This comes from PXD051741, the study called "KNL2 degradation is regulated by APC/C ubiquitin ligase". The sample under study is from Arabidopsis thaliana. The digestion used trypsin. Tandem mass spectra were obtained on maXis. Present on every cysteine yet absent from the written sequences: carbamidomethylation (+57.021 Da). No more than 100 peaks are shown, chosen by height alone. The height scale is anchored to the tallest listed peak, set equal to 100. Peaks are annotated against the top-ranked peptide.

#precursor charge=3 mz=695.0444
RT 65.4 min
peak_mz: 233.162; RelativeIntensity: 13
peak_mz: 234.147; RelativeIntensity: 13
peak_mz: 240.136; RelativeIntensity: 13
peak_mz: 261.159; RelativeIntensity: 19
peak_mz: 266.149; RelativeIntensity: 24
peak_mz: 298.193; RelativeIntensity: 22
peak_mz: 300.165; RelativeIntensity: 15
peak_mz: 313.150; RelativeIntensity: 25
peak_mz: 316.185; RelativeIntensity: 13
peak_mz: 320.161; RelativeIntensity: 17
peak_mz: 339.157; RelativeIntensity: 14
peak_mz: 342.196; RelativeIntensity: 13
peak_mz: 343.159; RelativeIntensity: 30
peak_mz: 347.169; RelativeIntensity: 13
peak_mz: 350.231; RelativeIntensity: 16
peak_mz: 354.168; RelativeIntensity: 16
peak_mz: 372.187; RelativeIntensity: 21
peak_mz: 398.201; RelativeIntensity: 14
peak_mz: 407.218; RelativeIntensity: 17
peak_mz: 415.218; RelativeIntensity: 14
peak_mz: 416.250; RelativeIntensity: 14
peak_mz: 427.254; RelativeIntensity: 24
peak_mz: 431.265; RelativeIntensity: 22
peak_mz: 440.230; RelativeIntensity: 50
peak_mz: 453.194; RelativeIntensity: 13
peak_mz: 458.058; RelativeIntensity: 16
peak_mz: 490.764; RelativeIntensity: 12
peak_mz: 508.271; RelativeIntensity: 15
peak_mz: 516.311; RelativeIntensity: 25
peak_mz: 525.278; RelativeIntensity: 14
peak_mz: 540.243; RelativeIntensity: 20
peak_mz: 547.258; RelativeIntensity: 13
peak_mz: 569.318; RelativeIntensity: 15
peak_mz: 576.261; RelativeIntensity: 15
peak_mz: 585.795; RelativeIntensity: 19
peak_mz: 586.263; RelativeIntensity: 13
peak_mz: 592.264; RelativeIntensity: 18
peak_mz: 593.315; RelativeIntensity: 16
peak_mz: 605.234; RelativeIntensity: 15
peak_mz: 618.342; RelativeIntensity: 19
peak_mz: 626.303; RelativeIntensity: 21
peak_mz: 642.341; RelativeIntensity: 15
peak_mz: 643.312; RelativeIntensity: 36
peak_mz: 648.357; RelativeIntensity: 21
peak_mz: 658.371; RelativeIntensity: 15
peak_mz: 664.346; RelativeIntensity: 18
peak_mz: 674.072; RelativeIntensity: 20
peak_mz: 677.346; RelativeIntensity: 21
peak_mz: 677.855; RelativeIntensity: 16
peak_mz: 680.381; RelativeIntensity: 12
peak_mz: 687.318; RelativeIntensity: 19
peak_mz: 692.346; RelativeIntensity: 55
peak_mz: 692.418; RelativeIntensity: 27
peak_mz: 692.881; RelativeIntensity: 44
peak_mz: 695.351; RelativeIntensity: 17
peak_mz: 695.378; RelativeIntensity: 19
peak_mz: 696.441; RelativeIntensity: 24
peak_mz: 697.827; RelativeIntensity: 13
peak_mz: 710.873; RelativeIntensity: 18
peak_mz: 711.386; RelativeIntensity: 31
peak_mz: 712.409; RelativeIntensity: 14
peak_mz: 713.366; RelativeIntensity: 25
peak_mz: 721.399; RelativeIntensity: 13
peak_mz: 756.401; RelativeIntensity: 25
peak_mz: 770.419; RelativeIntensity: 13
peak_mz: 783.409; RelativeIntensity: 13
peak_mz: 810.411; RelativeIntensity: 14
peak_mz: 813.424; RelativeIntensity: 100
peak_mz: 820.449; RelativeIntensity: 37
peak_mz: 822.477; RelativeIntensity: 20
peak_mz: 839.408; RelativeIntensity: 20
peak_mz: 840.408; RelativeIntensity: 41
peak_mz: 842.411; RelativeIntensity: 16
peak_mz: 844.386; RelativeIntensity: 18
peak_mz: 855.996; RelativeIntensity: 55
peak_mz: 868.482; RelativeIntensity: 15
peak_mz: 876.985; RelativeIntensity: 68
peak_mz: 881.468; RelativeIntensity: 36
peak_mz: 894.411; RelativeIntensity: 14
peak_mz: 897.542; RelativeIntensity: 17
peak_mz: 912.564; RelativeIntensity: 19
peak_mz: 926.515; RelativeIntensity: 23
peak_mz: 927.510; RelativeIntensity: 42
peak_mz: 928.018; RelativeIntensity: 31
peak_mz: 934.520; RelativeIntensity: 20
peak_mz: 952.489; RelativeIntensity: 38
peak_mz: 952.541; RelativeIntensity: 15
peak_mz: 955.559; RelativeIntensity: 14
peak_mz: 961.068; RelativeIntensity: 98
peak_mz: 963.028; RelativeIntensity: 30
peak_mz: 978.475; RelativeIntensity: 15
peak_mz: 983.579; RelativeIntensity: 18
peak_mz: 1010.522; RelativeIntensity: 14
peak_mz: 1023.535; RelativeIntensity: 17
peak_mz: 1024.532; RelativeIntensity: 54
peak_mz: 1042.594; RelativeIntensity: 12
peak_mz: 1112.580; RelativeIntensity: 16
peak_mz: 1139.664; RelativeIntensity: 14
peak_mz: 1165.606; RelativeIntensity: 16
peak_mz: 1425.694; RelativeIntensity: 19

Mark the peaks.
[(313.150, "b4-H2O"), (316.185, "internal-TLT"), (372.187, "internal-LGSN"), (407.218, "y8++"), (415.218, "internal-TLAE"), (427.254, "internal-LAEL"), (643.312, "y6"), (658.371, "b7"), (713.366, "y13++"), (756.401, "y7"), (813.424, "y8"), (820.449, "y15++"), (868.482, "y16-NH3++"), (876.985, "y16++"), (926.515, "y9"), (927.510, "y17++"), (928.018, "y17++ iso1"), (963.028, "y18++"), (1112.580, "y10")]

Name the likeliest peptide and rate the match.
#1 ASATLTLAELWLGLGSNHTK: very high